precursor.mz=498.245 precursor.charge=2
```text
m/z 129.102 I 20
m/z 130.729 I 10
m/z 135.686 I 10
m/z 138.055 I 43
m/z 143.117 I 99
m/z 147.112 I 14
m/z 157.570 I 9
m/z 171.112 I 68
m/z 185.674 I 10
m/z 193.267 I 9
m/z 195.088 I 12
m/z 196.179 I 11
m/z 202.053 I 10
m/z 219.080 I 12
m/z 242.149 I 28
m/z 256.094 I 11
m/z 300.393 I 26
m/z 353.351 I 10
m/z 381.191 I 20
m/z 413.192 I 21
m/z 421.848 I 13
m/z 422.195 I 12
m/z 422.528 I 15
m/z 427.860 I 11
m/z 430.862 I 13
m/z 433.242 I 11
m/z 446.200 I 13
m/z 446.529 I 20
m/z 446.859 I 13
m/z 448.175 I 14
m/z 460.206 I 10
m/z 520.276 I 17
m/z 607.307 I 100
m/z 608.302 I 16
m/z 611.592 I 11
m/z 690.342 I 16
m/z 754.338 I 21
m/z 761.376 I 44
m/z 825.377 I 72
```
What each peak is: 129.102 y1-H2O, 143.117 a2, 147.112 y1, 171.112 b2, 219.080 internal AM(+15.99), 242.149 b3, 381.191 y8-CH4SO++, 413.192 y8++, 433.242 y4, 520.276 y5, 607.307 y6, 690.342 y7-CH4SO, 754.338 y7, 761.376 y8-CH4SO, 825.377 y8
First choice: AVAM(+15.99)SSGQTK
How sure: 0.99
Could also be: none
Calculated mass: 994.4753 Da; Intensity explained: 63%; Bond coverage: 6 of 9; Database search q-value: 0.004; Precursor neutral mass: 994.475 Da; Specificity: one end was not made by the enzyme; Residues the ladder does not order: A1-V2, G7-T9

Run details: The sample was sourced from Arabidopsis thaliana. Experimental condition: strain: Col-0; genotype: wild type; material: thylakoid stroma lamellae fraction. Digestion protease: trypsin. Fragmentation by HCD; spectra measured on Q Exactive.